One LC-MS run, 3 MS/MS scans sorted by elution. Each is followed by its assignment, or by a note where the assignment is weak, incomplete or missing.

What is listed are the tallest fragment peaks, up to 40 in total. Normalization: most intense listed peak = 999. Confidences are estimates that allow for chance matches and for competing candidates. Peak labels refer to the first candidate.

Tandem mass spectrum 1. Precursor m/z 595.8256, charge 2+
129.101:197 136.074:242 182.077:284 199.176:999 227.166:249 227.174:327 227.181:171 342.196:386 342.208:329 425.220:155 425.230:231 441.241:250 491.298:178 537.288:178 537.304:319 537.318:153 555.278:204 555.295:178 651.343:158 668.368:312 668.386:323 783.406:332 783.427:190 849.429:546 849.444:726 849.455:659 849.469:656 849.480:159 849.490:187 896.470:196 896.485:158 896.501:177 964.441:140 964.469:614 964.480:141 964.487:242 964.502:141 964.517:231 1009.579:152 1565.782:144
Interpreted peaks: none made
Potential peptides: no reliable match

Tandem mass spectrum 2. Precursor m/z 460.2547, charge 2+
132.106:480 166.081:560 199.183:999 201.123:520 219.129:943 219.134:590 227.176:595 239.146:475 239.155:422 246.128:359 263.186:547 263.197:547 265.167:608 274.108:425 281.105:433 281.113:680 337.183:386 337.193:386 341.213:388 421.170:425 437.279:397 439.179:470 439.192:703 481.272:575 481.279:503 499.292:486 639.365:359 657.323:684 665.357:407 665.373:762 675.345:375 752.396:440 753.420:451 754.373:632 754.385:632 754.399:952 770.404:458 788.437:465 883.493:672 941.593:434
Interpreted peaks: 132.106 = y1 +L; 219.134 = y2 +S; 227.176 = b2 +LL; 341.213 = b3 +N; 499.292 = b5 +SA; 788.437 = b8 +TTS; 201.123 = y2-H2O; 675.345 = y7-H2O; 481.279 = b5-H2O; 770.404 = b8-H2O; 199.183 = a2
Potential peptides:
  LLNSATTSL | 85%
  none of these | 15%
Monoisotopic mass: 918.5022 Da

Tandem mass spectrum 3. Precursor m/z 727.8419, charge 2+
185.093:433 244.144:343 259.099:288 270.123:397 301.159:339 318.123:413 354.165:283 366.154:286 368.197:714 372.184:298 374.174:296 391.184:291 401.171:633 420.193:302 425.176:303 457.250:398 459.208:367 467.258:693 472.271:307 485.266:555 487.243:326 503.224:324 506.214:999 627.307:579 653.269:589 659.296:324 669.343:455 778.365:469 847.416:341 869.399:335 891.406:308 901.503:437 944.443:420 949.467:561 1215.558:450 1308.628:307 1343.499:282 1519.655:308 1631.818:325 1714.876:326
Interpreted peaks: none made
Potential peptides: unknown

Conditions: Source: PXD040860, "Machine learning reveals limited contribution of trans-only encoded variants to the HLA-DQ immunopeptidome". The sample material stems from Homo sapiens. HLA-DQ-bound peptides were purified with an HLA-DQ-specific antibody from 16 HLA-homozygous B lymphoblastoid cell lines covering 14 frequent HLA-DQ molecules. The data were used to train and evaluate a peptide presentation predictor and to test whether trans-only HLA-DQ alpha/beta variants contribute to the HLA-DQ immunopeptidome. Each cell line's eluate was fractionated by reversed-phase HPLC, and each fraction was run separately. Sample conditions: run type: fraction series; strain: IHW09060; material: HLA-homozygous B lymphoblastoid cells; medium: RPMI with 15% fetal bovine serum and sodium pyruvate; extract: HLA-DQ-bound peptides (SPVL3 antibody affinity eluate); fraction: RP-HPLC fraction 19. Measurement was carried out with no protease digestion. MS/MS acquired on TripleTOF 5600.